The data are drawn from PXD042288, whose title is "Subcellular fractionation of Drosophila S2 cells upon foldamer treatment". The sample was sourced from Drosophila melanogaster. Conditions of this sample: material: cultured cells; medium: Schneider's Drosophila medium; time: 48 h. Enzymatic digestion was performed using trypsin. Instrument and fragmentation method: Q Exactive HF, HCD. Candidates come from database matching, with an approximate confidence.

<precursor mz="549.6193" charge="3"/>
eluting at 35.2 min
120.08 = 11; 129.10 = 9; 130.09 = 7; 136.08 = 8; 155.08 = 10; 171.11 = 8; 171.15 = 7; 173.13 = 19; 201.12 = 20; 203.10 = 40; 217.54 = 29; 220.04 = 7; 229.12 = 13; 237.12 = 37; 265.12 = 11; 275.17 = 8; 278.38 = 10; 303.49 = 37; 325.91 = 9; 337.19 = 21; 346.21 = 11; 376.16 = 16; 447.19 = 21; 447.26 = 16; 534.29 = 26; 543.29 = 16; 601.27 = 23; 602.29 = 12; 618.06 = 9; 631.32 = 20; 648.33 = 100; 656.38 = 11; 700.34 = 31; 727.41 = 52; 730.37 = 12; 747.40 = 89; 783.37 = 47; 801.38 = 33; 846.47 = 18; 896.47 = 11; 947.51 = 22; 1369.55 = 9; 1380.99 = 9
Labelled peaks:
  275.17 y2 +QK
  346.21 y3 +A
  447.26 y4 +T
  534.29 y5 +S
  648.33 y6 +N
  747.40 y7 +V
  846.47 y8 +V
  947.51 y9 +T
  229.12 b2 +VE
  376.16 b3 +M[Oxidation]
  447.19 b4 +A
  601.27 b6 +PG
  700.34 b7 +V
  801.38 b8 +T
  129.10 y1-H2O
  130.09 y1-NH3
  631.32 y6-NH3
  730.37 y7-NH3
  783.37 b8-H2O
  201.12 a2
  155.08 int. PG
Candidate peptides:
#1 VEM[Oxidation]APGVTVVNSTAQK, probability 99%
PTMs: oxidation on M3
Monoisotopic mass: 1645.8345 Da
Mass error: +0.9 ppm
Intensity explained: 59%
Cleavages seen: 12 of 15
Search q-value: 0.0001
Source protein: Large ribosomal subunit protein uL6 (RpL9, P50882)
Order not shown by the fragments: V1-E2, P5-G6, Q15-K16